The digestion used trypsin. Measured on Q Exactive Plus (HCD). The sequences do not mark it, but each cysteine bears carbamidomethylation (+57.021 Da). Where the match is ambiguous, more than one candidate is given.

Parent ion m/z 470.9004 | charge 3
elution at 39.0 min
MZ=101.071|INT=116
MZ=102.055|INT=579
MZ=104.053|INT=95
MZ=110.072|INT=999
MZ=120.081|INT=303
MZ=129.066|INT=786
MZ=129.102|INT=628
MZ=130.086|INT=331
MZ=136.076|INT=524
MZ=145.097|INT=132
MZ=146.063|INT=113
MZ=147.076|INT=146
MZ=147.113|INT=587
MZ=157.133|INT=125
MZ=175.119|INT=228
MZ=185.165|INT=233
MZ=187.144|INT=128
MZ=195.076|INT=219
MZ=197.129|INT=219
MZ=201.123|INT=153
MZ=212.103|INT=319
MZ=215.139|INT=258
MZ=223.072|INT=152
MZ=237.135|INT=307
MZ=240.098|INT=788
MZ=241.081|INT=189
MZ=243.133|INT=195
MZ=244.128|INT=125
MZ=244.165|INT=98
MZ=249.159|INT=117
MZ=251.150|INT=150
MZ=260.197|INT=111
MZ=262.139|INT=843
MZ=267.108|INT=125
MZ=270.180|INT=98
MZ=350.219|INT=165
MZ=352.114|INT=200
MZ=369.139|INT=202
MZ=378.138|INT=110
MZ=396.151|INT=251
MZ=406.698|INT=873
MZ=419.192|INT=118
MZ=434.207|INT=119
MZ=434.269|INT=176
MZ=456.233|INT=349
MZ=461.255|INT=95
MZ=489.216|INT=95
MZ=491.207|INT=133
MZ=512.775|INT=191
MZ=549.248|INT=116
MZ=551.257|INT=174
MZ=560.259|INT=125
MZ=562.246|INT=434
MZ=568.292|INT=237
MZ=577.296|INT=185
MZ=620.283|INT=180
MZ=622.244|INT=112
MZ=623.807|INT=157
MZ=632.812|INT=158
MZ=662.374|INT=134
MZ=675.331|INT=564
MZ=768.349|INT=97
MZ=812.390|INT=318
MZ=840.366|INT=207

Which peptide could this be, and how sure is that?
EQELVHLANDDK (confidence 0.99)

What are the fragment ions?
101.071 Imm-Q
102.055 a1
110.072 Imm-H
129.102 y1-H2O
130.086 y1-NH3
147.113 y1
215.139 internal EL-CO
237.135 internal VH
240.098 b2-H2O
241.081 b2-NH3
243.133 internal EL
244.128 y2-H2O
251.150 internal HL
262.139 y2
350.219 internal LVH
369.139 b3-H2O
406.698 y7²⁺
456.233 y8²⁺
491.207 y4
512.775 y9²⁺
562.246 y5
568.292 y10-H2O²⁺
577.296 y10²⁺
632.812 y11-NH3²⁺
675.331 y6
812.390 y7

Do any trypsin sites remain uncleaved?
Zero missed sites.

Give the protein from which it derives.
Coiled-coil protein (GL50803_00113677, A0A644F1V6, Giardia intestinalis), residues 935 to 946.